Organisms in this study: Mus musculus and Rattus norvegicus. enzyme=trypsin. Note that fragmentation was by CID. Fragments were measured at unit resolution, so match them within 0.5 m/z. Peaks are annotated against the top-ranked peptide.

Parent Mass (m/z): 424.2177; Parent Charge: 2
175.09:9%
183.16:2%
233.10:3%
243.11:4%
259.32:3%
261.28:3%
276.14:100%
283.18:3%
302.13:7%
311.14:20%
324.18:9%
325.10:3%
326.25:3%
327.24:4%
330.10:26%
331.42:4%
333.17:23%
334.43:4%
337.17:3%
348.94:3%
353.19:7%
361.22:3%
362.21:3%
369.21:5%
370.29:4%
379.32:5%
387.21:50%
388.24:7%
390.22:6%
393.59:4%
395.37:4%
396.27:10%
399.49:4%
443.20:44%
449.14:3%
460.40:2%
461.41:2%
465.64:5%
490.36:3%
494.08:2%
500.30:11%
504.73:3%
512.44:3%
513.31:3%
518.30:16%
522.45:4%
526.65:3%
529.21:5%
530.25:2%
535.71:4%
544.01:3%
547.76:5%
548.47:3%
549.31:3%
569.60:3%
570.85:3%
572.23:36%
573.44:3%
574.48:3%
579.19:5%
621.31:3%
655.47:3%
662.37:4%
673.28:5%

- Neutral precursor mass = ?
  846.421 Da [(m/z − 1.00728) × 2].

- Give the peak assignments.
  175.09 (y1); 276.14 (y2); 518.30 (y4); 333.17 (y5++); 330.10 (b3); 443.20 (b4); 572.23 (b5); 673.28 (b6); 387.21 (y3-H2O); 500.30 (y4-H2O); 324.18 (y5-H2O++); 302.13 (a3)

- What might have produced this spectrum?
  (-17.03)-QAFLETR
Conf.: probable
Not ruled out: -